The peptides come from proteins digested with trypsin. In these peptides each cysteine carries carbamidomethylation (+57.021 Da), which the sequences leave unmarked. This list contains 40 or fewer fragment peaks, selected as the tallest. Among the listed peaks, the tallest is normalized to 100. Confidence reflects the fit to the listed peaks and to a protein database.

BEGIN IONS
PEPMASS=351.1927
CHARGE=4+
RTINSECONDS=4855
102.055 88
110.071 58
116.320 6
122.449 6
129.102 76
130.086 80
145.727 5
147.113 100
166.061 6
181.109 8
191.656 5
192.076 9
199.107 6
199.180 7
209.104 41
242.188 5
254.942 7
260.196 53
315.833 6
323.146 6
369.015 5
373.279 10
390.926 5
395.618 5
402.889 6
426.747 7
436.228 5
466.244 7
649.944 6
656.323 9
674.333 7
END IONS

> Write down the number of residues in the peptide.
It has 12 residues.

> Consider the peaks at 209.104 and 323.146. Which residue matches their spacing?
That is a gap of 114.042, so it matches asparagine (N) (residue mass 114.043).

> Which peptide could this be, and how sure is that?
AHNIHTPEELLK, probability 99%

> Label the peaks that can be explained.
Imm-E 102.055, Imm-H 110.071, y1-H2O 129.102, y1-NH3 130.086, y1 147.113, a2 181.109, internal TP 199.107, b2 209.104, y2-H2O 242.188, y2 260.196, b3 323.146, y3 373.279, b4 436.228, internal NIHT 466.244, b6-H2O 656.323, b6 674.333

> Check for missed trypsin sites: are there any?
It has none.